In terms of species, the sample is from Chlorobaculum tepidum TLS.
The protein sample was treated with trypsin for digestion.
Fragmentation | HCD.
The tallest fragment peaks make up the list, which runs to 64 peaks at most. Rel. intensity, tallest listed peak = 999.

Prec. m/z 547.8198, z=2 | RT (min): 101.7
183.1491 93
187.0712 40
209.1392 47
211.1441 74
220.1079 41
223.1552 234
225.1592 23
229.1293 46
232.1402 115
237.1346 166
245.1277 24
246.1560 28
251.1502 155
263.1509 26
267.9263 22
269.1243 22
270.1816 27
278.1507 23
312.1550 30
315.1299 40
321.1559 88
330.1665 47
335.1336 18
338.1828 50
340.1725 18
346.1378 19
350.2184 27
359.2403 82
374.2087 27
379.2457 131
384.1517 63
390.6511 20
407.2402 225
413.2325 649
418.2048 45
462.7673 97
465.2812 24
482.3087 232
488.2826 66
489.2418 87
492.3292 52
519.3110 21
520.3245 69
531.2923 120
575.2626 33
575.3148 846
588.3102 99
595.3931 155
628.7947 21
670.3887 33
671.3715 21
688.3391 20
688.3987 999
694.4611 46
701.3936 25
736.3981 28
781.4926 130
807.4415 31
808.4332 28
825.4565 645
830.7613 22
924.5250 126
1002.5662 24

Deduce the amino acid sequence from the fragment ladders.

The precursor ion at m/z 547.8198 carries charge 2+, so its neutral mass is 1093.625 Da.

y series from the C-terminal end, starting value H2O + H+ (19.018):
y2 246.1560: +227.1382 = a gap that could be A + R, or L/I + N, or Q + V
y3 359.2403: +113.0843 = L/I
y4 488.2826: +129.0423 = E
y5 575.3148: +87.0322 = S
y6 688.3987: +113.0839 = L/I
y7 825.4565: +137.0578 = H
y8 924.5250: +99.0685 = V
Subtract the last y ion from the whole peptide (MH+): 170.11 = a gap that could be A + V, or G + L/I

Start at 1.007 (a proton) and follow the b series from the N-terminus:
b? 270.1816: +269.1743 = a gap that could be L/I + R
b? 407.2402: +137.0586 = H
b? 520.3245: +113.0843 = L/I
b? 736.3981: +216.0736 = a gap that could be C + L/I, or D + T, or E + S
Last b ion to MH+ minus water: 340.22 = a stretch that the mass alone does not identify

That gives [170.11 Da]VHLSEL[227.1382 Da]; these steps do not settle the rest. I and L are not distinguished.

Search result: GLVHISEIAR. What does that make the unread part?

The gap of 170.11 is GL, calculated 170.106.
The gap of 227.1382 is AR, calculated 227.138.
Total: 1093.624 Da calculated, 1093.625 Da from the precursor.

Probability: 99%
Fragment annotation:
mz,ion
246.1560,y2+
359.2403,y3+
488.2826,y4+
575.3148,y5+
688.3987,y6+
825.4565,y7+
413.2325,y7++
924.5250,y8+
462.7673,y8++
519.3110,y9++
270.1816,b3+
407.2402,b4+
520.3245,b5+
736.3981,b7+
229.1293,y2-NH3+
670.3887,y6-H2O+
671.3715,y6-NH3+
807.4415,y7-H2O+
808.4332,y7-NH3+
379.2457,a4+
492.3292,a5+
209.1392,int. VH-CO
223.1552,int. HI-CO
237.1346,int. VH
251.1502,int. HI
312.1550,int. ISE-H2O
330.1665,int. ISE
338.1828,int. HIS
350.2184,int. LVH